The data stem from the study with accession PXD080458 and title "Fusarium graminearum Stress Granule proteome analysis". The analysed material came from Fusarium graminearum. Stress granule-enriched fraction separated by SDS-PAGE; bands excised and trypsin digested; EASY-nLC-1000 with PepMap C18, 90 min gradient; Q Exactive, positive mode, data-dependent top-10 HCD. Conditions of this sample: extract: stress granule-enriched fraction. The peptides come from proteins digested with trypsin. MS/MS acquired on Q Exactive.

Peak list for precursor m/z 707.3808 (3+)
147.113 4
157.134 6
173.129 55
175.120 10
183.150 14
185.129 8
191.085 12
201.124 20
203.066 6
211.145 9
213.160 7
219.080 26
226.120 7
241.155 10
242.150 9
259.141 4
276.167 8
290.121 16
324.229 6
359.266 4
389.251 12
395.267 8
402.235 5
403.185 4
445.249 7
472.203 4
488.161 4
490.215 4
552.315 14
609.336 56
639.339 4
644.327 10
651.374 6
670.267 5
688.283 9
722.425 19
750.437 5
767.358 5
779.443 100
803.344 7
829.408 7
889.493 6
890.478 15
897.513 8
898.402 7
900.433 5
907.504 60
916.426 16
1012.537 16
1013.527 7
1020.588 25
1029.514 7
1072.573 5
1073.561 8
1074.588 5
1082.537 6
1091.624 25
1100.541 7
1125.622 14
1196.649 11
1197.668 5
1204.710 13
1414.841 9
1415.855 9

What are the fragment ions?
175.120 y1 +R, 276.167 y2 +T, 389.251 y3 +L, 552.315 y4 +Y, 609.336 y5 +G, 722.425 y6 +I, 779.443 y7 +G, 907.504 y8 +Q, 1020.588 y9 +L, 1091.624 y10 +A, 1204.710 y11 +L, 1414.841 y13 +PI, 201.124 b2 +SL, 403.185 b4 +SD, 490.215 b5 +S, 803.344 b8 +SEP, 916.426 b9 +I, 1029.514 b10 +L, 1100.541 b11 +A, 259.141 y2-NH3, 889.493 y8-H2O, 890.478 y8-NH3, 445.249 y8-H2O^2, 1074.588 y10-NH3, 472.203 b5-H2O, 688.283 b7-H2O, 1082.537 b11-H2O, 173.129 a2, 157.134 internal-LA-CO, 183.150 internal-PI-CO, 185.129 internal-LA, 203.066 internal-SD, 211.145 internal-PI, 242.150 internal-LQ, 324.229 internal-PIL, 395.267 internal-PILA, 1415.855 y13 isotope

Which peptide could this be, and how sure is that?
1) SLSDSSEPILALQGIGYLTR (0.99)
Probable second peptide in the scan: M[Oxidation]AALDFVEYLVK/2 at m/z 707.87, with 147.113 y1, 219.080 b2, 359.266 y3, 651.374 y5, 750.437 y6, 897.513 y7, 1012.537 y8, 1125.622 y9